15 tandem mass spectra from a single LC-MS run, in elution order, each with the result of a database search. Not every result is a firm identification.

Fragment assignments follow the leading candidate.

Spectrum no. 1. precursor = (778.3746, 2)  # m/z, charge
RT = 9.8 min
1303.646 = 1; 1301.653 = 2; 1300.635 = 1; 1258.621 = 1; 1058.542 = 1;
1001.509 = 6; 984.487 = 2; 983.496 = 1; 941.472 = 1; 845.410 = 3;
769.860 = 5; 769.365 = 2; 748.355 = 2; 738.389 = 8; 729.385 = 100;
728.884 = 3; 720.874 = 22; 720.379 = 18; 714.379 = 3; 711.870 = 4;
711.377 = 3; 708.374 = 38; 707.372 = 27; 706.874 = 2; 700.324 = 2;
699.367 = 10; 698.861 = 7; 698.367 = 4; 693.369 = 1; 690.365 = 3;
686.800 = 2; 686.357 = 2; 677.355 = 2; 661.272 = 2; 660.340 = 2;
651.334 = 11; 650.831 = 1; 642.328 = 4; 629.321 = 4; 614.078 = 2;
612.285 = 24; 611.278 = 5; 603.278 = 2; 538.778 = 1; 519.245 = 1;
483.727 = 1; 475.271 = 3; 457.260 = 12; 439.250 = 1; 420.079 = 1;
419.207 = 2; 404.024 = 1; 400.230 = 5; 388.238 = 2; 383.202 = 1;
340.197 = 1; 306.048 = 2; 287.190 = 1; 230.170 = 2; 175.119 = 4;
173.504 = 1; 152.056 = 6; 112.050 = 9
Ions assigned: y(1)+ at 175.12, tag ion at 230.17, b(1)+ at 287.19, y(3)-NH3+ at 383.20, b(2)+ at 388.24, y(3)+ at 400.23, b(3)-H3PO4+ at 457.26, b(11)-H3PO4++ at 642.33, precursor-H3PO4++ at 729.39, precursor-H2O++ at 769.37, precursor-NH3++ at 769.86, y(9)-H2O+ at 983.50, y(9)-NH3+ at 984.49, y(9)+ at 1001.51, b(9)-H3PO4+ at 1058.54
Hits:
#1 (+229.16)-GTS(+79.97)PSSSSRPQR - leaning

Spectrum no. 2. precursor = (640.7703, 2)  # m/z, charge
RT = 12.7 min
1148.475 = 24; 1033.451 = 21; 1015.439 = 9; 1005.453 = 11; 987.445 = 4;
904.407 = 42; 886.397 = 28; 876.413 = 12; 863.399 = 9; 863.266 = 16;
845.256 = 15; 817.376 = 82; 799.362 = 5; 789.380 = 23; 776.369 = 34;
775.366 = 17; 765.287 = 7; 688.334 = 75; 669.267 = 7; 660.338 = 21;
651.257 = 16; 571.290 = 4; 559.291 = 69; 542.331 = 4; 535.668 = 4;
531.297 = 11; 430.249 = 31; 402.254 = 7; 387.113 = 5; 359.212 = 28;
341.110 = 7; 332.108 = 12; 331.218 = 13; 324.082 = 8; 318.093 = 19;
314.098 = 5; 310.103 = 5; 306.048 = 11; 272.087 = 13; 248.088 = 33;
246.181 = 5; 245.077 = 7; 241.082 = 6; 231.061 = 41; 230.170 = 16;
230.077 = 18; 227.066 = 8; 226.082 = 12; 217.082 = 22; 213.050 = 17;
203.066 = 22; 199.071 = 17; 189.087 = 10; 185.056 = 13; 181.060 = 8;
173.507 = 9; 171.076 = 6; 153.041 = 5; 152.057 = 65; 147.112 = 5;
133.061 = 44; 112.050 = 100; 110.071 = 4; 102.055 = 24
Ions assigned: E immonium at 102.06, y(1)+ at 133.06, internal ES-CO at 189.09, internal ES-H2O at 199.07, internal ES at 217.08, internal ED-H2O at 227.07, y(2)-H2O+ at 230.08, tag ion at 230.17, y(2)-NH3+ at 231.06, internal ED at 245.08, y(2)+ at 248.09, internal SED-H2O at 314.10, a(1)+ at 331.22, internal SED at 332.11, b(1)+ at 359.21, a(2)+ at 402.25, b(2)+ at 430.25, a(3)+ at 531.30, b(3)+ at 559.29, a(4)+ at 660.34, b(4)+ at 688.33, a(5)+ at 789.38, b(5)-H2O+ at 799.36, b(5)+ at 817.38, a(6)+ at 876.41, b(6)-H2O+ at 886.40, b(6)+ at 904.41, a(7)+ at 1005.45, b(7)-H2O+ at 1015.44, b(7)+ at 1033.45, b(8)+ at 1148.48
Hits:
#1 (+229.16)-EAEEESEDN - confident

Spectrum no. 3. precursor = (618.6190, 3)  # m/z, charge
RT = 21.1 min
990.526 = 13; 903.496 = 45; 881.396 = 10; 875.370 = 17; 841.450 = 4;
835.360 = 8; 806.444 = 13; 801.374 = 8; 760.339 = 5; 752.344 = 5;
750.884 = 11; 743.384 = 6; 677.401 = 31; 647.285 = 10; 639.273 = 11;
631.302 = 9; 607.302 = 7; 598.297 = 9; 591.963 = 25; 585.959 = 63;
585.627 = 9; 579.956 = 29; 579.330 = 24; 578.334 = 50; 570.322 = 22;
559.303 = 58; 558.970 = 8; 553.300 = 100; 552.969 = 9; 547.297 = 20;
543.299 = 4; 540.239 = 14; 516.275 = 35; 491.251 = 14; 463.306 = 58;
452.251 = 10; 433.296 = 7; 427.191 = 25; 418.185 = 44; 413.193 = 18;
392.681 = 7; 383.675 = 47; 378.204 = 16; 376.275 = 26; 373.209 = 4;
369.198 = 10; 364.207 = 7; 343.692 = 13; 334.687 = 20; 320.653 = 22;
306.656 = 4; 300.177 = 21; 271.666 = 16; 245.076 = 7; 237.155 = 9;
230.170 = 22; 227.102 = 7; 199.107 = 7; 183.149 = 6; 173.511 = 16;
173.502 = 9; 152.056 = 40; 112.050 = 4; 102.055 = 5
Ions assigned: E immonium at 102.06, tag ion at 230.17, b(2)++ at 237.16, b(3)-H3PO4++ at 271.67, b(4)-H3PO4++ at 300.18, b(3)++ at 320.65, b(5)-H3PO4++ at 343.69, y(1)+ at 376.28, b(5)-H2O++ at 383.68, b(5)++ at 392.68, b(6)-H3PO4++ at 427.19, y(6)++ at 452.25, y(2)+ at 463.31, b(8)-H3PO4++ at 540.24, y(3)+ at 578.33, precursor-H3PO4+++ at 585.96, b(10)-H3PO4++ at 647.29, y(4)+ at 677.40, y(5)+ at 806.44, y(6)+ at 903.50
Hits:
#1 (+229.16)-SRS(+79.97)GSS(+79.97)PEVDSK(+229.16) - tentative
#2 (+229.16)-S(+79.97)RSGSS(+79.97)PEVDSK(+229.16) - doubtful
#3 (+229.16)-SRS(+79.97)GS(+79.97)SPEVDSK(+229.16) - doubtful

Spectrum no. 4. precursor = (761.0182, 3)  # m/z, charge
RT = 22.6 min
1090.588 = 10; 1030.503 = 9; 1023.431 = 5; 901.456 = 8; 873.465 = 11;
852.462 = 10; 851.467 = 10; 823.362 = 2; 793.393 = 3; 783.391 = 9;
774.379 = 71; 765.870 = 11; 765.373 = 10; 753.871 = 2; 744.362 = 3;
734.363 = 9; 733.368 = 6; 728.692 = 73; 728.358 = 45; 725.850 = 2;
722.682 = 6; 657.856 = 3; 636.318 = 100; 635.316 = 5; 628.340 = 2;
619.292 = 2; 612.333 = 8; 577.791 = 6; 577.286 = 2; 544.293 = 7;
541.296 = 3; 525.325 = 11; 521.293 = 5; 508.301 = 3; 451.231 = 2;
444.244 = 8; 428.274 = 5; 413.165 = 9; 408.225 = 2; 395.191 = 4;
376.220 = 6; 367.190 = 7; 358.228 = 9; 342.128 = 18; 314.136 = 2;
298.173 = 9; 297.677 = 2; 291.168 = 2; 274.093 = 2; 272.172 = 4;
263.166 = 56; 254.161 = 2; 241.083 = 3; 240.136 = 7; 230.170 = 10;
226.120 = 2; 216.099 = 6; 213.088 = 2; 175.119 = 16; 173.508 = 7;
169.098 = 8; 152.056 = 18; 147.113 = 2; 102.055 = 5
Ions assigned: E immonium at 102.06, internal PA at 169.10, y(1)+ at 175.12, internal DP at 213.09, internal SQ at 216.10, tag ion at 230.17, internal PR at 254.16, y(4)++ at 263.17, y(5)-H3PO4++ at 297.68, b(1)+ at 358.23, internal PPAE at 395.19, y(3)+ at 428.27, y(4)-NH3+ at 508.30, b(2)+ at 521.29, y(4)+ at 525.33, y(10)-H3PO4++ at 577.29, b(3)-NH3+ at 619.29, b(3)+ at 636.32, y(13)-H3PO4++ at 725.85, precursor-H3PO4+++ at 728.36, precursor-H3PO4+++ isotope at 728.69, b(4)+ at 733.37, y(14)-H3PO4++ at 774.38, y(14)++ at 823.36, a(6)+ at 873.47, b(6)+ at 901.46, b(7)+ at 1030.50
Hits:
#1 (+229.16)-QYDPPAESQQSES(+79.97)PPRR - fairly confident

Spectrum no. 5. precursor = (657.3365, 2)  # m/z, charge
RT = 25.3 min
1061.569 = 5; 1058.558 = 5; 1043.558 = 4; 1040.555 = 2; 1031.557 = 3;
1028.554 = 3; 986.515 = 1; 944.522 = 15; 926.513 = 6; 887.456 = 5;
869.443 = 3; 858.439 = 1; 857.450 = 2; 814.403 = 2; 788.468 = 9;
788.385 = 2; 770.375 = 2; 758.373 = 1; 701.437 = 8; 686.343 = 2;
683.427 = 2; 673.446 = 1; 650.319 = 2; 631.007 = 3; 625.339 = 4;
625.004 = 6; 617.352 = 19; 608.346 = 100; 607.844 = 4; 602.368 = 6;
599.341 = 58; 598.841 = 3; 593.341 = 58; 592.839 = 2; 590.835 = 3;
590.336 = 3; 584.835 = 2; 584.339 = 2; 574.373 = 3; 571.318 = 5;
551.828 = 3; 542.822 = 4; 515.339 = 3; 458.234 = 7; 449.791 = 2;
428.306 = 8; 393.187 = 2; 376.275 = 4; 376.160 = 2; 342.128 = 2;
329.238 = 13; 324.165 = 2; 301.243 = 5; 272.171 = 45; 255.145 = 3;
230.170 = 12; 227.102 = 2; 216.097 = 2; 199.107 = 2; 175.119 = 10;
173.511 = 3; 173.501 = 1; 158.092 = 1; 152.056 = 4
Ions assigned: y(1)-NH3+ at 158.09, y(1)+ at 175.12, tag ion at 230.17, y(2)-NH3+ at 255.15, y(2)+ at 272.17, a(1)+ at 301.24, b(1)+ at 329.24, b(2)+ at 428.31, b(3)+ at 515.34, a(4)+ at 574.37, b(4)+ at 602.37, precursor-H3PO4++ at 608.35, a(5)+ at 673.45, b(5)-H2O+ at 683.43, b(5)+ at 701.44, y(8)-H3PO4+ at 788.39, b(6)+ at 788.47, y(9)-H3PO4+ at 887.46, b(8)-H3PO4+ at 944.52
Hits:
#1 (+229.16)-VVSSVSSS(+79.97)PR - fairly confident

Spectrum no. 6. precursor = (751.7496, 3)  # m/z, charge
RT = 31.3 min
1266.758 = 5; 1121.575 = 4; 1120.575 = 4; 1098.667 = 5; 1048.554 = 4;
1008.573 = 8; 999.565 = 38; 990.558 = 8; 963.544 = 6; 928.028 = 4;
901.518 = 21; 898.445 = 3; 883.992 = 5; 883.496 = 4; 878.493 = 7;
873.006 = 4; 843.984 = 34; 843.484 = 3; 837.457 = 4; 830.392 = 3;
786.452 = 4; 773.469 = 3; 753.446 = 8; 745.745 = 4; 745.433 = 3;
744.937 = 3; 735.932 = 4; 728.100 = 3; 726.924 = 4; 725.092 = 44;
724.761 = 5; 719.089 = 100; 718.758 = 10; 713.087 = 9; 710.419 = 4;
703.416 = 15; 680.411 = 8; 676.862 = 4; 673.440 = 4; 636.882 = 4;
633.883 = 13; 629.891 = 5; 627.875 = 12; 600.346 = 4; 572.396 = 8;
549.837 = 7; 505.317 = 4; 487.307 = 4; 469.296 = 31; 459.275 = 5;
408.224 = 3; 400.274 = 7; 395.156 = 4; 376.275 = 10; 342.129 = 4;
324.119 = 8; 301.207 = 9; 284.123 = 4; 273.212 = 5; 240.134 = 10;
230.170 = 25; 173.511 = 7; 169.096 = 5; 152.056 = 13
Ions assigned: tag ion at 230.17, a(1)+ at 273.21, b(1)+ at 301.21, y(1)+ at 376.28, b(2)+ at 400.27, b(3)-H3PO4+ at 469.30, y(2)-H2O+ at 487.31, y(2)+ at 505.32, b(8)-H3PO4++ at 627.88, y(7)++ at 629.89, b(8)++ at 676.86, y(8)++ at 680.41, y(4)+ at 703.42, precursor-H3PO4+++ at 719.09, b(10)-H3PO4++ at 726.92, y(9)-H2O++ at 735.93, y(9)++ at 744.94, y(9)++ isotope at 745.43, precursor-H2O+++ at 745.75, y(5)-H2O+ at 786.45, y(11)++ at 843.98, y(12)-H3PO4++ at 878.49, y(6)+ at 901.52, y(13)-H3PO4++ at 928.03
Hits:
#1 (+229.16)-AVS(+79.97)PTETK(+229.16)PTPTEK(+229.16) - confident

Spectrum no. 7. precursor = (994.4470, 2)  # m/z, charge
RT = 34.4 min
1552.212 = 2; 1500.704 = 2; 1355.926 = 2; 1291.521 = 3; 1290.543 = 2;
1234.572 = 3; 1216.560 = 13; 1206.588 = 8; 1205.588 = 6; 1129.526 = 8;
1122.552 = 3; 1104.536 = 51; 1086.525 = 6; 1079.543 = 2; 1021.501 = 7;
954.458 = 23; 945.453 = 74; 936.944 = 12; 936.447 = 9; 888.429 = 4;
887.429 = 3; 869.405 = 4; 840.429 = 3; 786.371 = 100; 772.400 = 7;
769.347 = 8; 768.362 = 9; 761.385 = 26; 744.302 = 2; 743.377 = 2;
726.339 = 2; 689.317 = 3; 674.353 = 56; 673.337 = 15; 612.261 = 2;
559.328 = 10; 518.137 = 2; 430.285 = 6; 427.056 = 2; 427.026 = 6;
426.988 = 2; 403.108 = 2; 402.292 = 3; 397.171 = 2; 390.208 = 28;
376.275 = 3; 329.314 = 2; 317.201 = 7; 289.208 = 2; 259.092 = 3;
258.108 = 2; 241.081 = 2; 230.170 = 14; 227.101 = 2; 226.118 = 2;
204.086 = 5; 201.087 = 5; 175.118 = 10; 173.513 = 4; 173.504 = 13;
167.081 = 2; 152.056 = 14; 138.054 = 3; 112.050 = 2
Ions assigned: y(1)+ at 175.12, tag ion at 230.17, a(1)+ at 289.21, b(1)+ at 317.20, y(3)+ at 390.21, internal PPSD at 397.17, a(2)+ at 402.29, b(2)+ at 430.29, b(3)+ at 559.33, internal PPSDSQ at 612.26, b(4)+ at 674.35, y(6)+ at 689.32, b(5)-H2O+ at 743.38, b(5)+ at 761.39, y(7)-H2O+ at 768.36, y(7)-NH3+ at 769.35, y(7)+ at 786.37, b(6)-H2O+ at 840.43, y(8)-H3PO4+ at 869.41, precursor-H3PO4++ at 945.45, b(7)+ at 1021.50, b(8)-H3PO4+ at 1104.54, y(10)-H3PO4+ at 1129.53, y(11)-H3PO4+ at 1216.56, b(12)-H3PO4+ at 1500.70
Hits:
#1 (+229.16)-SLEDSPYT(+79.97)PPSDSQR - confident

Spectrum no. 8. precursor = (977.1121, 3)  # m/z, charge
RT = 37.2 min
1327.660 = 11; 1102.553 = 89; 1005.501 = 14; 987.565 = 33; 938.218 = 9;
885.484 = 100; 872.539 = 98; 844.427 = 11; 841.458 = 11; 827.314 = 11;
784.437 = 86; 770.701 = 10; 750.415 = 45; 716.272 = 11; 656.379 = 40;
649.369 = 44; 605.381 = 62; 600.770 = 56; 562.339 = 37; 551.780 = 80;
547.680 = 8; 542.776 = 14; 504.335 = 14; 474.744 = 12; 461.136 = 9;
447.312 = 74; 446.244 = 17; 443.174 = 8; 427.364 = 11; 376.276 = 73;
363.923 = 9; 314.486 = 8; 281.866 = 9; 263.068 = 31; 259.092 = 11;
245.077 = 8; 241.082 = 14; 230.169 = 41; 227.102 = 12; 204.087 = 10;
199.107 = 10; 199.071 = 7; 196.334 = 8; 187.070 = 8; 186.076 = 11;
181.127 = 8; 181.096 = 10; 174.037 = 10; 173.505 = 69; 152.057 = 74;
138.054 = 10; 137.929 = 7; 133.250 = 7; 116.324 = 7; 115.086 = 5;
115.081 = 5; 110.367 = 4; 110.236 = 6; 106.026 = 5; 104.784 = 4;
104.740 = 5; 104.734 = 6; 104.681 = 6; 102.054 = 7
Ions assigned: E immonium at 102.05, internal TP-H2O at 181.10, internal DA at 187.07, internal TP at 199.11, internal EP at 227.10, tag ion at 230.17, internal EE-H2O at 241.08, internal ED at 245.08, internal EE at 259.09, y(1)+ at 376.28, internal PTED at 443.17, b(2)+ at 446.24, y(2)+ at 447.31, y(7)-H3PO4++ at 474.74, y(9)-H3PO4++ at 551.78, y(3)+ at 562.34, y(9)++ at 600.77, y(4)+ at 649.37, b(4)+ at 656.38, y(5)+ at 750.42, b(5)+ at 784.44, b(6)+ at 885.48, y(8)-H3PO4+ at 1005.50, y(9)-H3PO4+ at 1102.55, b(10)+ at 1327.66
Hits:
#1 (+229.16)-ESPLQTPTEDGSEEPGS(+79.97)ETSDAK(+229.16) - confident

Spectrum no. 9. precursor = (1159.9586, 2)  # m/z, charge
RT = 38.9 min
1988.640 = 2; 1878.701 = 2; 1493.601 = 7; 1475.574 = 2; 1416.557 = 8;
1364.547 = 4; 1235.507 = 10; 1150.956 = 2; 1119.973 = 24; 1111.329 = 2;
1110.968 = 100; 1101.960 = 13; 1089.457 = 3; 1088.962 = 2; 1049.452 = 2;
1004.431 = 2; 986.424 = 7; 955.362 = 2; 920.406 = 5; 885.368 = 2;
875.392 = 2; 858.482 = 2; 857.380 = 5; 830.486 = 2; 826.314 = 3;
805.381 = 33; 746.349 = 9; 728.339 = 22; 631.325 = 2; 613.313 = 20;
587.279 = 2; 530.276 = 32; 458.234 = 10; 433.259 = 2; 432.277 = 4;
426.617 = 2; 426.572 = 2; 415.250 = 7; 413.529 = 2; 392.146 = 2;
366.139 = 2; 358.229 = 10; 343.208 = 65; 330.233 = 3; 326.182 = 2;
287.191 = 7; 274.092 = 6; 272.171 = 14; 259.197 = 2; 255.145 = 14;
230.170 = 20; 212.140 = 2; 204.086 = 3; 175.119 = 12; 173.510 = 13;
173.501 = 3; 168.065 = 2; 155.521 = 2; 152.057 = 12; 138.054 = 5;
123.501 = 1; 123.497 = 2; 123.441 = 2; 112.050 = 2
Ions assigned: y(1)+ at 175.12, tag ion at 230.17, y(2)-NH3+ at 255.15, a(1)+ at 259.20, y(2)+ at 272.17, b(1)+ at 287.19, y(3)-NH3+ at 326.18, a(2)+ at 330.23, y(3)+ at 343.21, b(2)+ at 358.23, internal FED at 392.15, b(3)+ at 415.25, y(4)+ at 458.23, b(4)+ at 530.28, y(5)+ at 587.28, b(5)-H3PO4+ at 613.31, b(6)-H3PO4+ at 728.34, y(7)+ at 805.38, b(6)+ at 826.31, b(7)-H3PO4+ at 857.38, y(8)+ at 920.41, b(7)+ at 955.36, b(8)-H3PO4+ at 986.42, y(9)+ at 1049.45, precursor-H3PO4++ at 1110.97, precursor-H2O++ at 1150.96, y(11)+ at 1235.51, y(12)+ at 1364.55, b(12)-H3PO4+ at 1416.56, y(13)+ at 1493.60
Hits:
#1 (+229.16)-GAGDT(+79.97)DEEGEEDAFEDAPR - confident

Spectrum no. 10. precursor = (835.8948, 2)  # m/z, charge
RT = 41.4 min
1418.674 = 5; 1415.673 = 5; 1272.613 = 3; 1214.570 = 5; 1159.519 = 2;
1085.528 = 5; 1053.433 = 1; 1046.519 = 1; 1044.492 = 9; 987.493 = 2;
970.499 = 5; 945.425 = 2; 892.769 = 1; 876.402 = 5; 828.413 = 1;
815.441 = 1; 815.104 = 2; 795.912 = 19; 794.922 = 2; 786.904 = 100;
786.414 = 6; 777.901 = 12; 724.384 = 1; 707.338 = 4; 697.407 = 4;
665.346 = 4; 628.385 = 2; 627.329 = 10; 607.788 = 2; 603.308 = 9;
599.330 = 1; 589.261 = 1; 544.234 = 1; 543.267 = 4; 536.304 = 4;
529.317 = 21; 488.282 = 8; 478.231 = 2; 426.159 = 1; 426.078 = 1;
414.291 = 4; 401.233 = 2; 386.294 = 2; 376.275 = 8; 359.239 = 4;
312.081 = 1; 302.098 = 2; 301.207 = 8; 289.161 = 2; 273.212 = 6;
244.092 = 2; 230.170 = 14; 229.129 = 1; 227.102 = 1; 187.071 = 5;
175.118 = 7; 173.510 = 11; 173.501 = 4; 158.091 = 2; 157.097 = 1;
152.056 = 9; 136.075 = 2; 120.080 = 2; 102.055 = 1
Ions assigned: E immonium at 102.06, y(1)-NH3+ at 158.09, y(1)+ at 175.12, y(2)-NH3+ at 229.13, tag ion at 230.17, a(1)+ at 273.21, b(1)+ at 301.21, y(3)+ at 359.24, a(2)+ at 386.29, b(2)+ at 414.29, y(4)+ at 488.28, b(3)+ at 529.32, y(5)+ at 603.31, b(4)+ at 628.39, b(5)-H3PO4+ at 697.41, precursor-H3PO4++ at 786.90, y(8)+ at 876.40, y(9)-H3PO4+ at 945.43, b(8)-H3PO4+ at 970.50, y(10)-H3PO4+ at 1044.49, b(9)-H3PO4+ at 1085.53, y(11)-H3PO4+ at 1159.52, b(10)-H3PO4+ at 1214.57, y(12)-H3PO4+ at 1272.61
Hits:
#1 (+229.16)-ALDVS(+79.97)ASDDEIAR - confident

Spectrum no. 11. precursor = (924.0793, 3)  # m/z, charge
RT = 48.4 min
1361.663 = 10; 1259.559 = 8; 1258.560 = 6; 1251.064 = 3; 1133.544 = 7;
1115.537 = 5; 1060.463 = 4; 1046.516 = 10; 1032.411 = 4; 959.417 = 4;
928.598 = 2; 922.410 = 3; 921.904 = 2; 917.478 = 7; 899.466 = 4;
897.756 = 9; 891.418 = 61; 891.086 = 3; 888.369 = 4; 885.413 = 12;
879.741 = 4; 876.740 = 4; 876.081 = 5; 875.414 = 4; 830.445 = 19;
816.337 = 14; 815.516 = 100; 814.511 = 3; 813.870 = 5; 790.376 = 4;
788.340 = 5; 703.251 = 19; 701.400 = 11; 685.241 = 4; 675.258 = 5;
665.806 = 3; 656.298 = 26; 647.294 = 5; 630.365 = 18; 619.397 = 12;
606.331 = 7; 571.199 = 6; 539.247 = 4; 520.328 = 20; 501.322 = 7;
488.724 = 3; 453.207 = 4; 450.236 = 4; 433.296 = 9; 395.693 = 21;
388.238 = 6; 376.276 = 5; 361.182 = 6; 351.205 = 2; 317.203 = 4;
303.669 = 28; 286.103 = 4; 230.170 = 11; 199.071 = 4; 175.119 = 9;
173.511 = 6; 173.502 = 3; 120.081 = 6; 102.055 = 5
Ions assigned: E immonium at 102.06, F immonium at 120.08, y(1)+ at 175.12, tag ion at 230.17, y(5)++ at 303.67, b(1)+ at 317.20, y(6)++ at 361.18, b(2)+ at 388.24, y(7)-H3PO4++ at 395.69, y(8)-H3PO4++ at 453.21, y(9)-H3PO4++ at 488.72, b(3)+ at 501.32, y(10)-H3PO4++ at 539.25, y(5)+ at 606.33, b(4)+ at 630.37, y(12)-H3PO4++ at 656.30, b(5)+ at 701.40, y(7)-H3PO4+ at 790.38, y(15)-H3PO4++ at 813.87, b(6)+ at 830.45, precursor-H3PO4+++ at 891.42, b(7)-H2O+ at 899.47, b(7)+ at 917.48, y(17)-H3PO4++ at 921.90, y(17)-H3PO4++ isotope at 922.41, b(8)+ at 1046.52, b(9)-H2O+ at 1115.54, b(9)+ at 1133.54, b(11)+ at 1361.66
Hits:
#1 (+229.16)-SALEAESESLDSFTADS(+79.97)DSTSRR - confident

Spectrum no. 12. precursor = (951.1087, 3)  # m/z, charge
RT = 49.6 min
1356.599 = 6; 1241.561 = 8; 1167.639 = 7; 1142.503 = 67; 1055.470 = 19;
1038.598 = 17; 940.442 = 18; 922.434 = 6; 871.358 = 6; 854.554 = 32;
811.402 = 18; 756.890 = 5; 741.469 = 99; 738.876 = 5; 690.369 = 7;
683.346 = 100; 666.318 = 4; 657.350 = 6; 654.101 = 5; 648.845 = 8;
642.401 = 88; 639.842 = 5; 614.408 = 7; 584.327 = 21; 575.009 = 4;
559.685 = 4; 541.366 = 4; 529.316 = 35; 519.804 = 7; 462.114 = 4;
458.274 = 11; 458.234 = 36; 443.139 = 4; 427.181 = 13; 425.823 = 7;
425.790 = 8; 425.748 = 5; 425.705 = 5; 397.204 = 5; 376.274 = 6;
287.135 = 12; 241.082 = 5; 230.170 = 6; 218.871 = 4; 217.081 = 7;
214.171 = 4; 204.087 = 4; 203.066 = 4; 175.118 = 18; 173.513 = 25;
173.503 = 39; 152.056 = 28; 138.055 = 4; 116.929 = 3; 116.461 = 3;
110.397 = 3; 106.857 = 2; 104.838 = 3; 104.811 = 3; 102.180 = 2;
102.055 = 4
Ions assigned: E immonium at 102.06, y(1)+ at 175.12, internal SD at 203.07, internal TD at 217.08, tag ion at 230.17, y(2)-NH3+ at 287.14, y(7)-H2O++ at 397.20, y(4)+ at 458.23, b(3)+ at 529.32, a(4)+ at 614.41, b(4)+ at 642.40, y(6)-NH3+ at 666.32, y(6)+ at 683.35, b(5)+ at 741.47, y(7)+ at 811.40, b(6)+ at 854.55, y(8)-H2O+ at 922.43, y(8)+ at 940.44, b(8)-H3PO4+ at 1038.60, y(9)+ at 1055.47, y(10)+ at 1142.50, b(9)-H3PO4+ at 1167.64, y(11)+ at 1241.56, y(12)+ at 1356.60
Hits:
#1 (+229.16)-VEAIVIS(+79.97)DEETDVSDEQPQGPER - confident

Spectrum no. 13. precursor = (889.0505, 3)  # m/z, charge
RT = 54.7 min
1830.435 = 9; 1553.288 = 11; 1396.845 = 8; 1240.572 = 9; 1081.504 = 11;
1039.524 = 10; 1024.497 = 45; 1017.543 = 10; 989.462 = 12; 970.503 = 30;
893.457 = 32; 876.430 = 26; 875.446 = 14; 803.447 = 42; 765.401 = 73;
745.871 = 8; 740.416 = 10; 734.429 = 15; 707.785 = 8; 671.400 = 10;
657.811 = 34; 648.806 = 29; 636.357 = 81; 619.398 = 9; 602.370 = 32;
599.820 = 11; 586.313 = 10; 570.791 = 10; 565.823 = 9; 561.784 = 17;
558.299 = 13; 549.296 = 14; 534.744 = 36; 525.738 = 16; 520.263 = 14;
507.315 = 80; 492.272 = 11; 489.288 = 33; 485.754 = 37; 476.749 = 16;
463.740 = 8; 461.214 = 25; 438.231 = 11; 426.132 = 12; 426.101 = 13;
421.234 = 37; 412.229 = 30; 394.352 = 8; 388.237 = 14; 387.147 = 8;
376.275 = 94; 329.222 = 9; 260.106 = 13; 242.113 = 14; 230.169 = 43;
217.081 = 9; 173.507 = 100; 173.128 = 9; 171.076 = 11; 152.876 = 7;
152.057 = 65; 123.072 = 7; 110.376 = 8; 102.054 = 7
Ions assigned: E immonium at 102.05, tag ion at 230.17, y(1)+ at 376.28, internal QEE at 387.15, b(2)+ at 388.24, y(5)-H2O++ at 438.23, b(3)+ at 489.29, y(2)+ at 507.32, b(4)+ at 602.37, y(3)+ at 636.36, y(4)+ at 765.40, y(5)-H2O+ at 875.45, y(5)-NH3+ at 876.43, y(5)+ at 893.46, y(6)+ at 1024.50, y(8)+ at 1240.57
Hits:
#1 (+229.16)-SATLS(+79.97)S(+79.97)TESTASEMQEEMK(+229.16) - tentative
#2 (+229.16)-SATLS(+79.97)ST(+79.97)ESTASEMQEEMK(+229.16) - doubtful
#3 (+229.16)-SATLSS(+79.97)T(+79.97)ESTASEMQEEMK(+229.16) - doubtful

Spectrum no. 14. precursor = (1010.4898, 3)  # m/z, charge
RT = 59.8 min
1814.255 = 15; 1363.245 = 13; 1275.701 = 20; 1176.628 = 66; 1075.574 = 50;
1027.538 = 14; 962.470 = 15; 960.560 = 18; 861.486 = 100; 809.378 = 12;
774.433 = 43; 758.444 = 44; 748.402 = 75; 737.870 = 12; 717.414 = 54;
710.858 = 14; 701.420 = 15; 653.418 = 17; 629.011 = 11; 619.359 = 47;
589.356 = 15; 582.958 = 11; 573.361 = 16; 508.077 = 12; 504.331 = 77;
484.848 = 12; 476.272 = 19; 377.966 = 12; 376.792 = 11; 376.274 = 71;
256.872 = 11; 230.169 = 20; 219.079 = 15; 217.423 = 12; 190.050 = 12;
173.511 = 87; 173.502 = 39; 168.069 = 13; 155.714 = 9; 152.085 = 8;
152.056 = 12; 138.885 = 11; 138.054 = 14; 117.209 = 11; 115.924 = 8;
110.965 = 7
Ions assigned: internal AM(+15.99) at 219.08, tag ion at 230.17, y(1)+ at 376.27, b(2)+ at 476.27, y(2)+ at 504.33, b(3)+ at 589.36, y(3)+ at 619.36, b(4)-CH4SO+ at 653.42, b(4)+ at 717.41, y(4)+ at 748.40, b(5)+ at 774.43, y(5)+ at 861.49, y(6)+ at 960.56, b(8)-H3PO4+ at 1027.54, y(7)+ at 1075.57, y(8)+ at 1176.63, y(9)+ at 1275.70
Hits:
#1 (+229.16)-M(+15.99)VIQGPSS(+79.97)PQGEAM(+15.99)VTDVLEDQK(+229.16) - leaning
#2 (+229.16)-M(+15.99)VIQGPS(+79.97)SPQGEAM(+15.99)VTDVLEDQK(+229.16) - doubtful

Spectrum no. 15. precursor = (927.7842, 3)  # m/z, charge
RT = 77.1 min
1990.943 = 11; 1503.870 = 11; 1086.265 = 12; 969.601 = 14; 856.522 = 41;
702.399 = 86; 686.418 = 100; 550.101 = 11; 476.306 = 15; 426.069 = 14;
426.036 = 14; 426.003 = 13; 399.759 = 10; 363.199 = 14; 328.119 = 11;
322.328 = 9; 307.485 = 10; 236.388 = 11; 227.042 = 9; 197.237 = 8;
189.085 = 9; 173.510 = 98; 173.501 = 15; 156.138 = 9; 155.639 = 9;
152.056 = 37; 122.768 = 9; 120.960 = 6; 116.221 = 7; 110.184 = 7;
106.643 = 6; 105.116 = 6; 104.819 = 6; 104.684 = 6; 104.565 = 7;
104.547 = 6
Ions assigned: internal ST at 189.09, y(3)+ at 363.20, b(2)+ at 476.31, y(6)+ at 686.42, b(4)+ at 702.40, y(8)+ at 856.52, y(9)+ at 969.60
Hits:
#1 (+229.16)-VFPEPTES(+79.97)GDEGEELGLPLLSTR - tentative
#2 (+229.16)-VFPEPT(+79.97)ESGDEGEELGLPLLSTR - doubtful

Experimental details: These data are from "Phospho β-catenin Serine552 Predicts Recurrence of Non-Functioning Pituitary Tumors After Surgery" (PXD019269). Sample from Homo sapiens. Sample details: material: pituitary tumour tissue; clinical group: non-functioning pituitary tumour; extract: TiO2 phosphopeptide enrichment; tmt channels: non-invasive/non-recurrent (126), invasive (127, 129), recurrent (130); fraction: bRPLC fraction 3. Proteolysis was carried out with trypsin. The peptide ions were fragmented by HCD; the mass spectrometer was LTQ Orbitrap.